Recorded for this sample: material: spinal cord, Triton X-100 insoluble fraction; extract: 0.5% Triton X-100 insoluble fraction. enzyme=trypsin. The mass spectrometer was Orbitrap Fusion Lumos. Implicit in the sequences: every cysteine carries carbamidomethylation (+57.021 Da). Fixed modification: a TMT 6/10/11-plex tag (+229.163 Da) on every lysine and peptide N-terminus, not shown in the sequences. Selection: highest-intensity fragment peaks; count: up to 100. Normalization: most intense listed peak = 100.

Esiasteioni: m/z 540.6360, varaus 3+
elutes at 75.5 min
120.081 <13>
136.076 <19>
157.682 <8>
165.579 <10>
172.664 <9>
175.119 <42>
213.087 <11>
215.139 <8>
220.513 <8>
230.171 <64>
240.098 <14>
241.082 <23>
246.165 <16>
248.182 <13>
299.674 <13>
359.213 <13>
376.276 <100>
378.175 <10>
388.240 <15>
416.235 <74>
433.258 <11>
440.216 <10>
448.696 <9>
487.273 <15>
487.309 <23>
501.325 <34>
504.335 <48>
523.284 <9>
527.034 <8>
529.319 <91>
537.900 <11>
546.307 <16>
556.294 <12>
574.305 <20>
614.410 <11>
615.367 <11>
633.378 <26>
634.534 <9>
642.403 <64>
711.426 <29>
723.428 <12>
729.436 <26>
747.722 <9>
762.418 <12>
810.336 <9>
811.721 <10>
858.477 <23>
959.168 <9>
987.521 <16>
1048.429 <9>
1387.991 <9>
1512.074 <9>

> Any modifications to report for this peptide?
No.

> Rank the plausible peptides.
GEILSEEEQK, probability 0.99

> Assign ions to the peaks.
- 230.171: whole tag
- 376.276: y1
- 388.240: a2
- 416.235: b2
- 487.309: y2-NH3
- 501.325: a3
- 504.335: y2
- 529.319: b3
- 614.410: a4
- 615.367: y3-H2O
- 633.378: y3
- 642.403: b4
- 711.426: b5-H2O
- 729.436: b5
- 762.418: y4
- 858.477: b6
- 987.521: b7

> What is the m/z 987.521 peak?
At m/z 987.521 the ion is b7, which denotes the first 7 residues (GEILSEE), charge 1+.

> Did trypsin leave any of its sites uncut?
Zero.

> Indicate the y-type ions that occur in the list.
y1, y2, y3 and y4.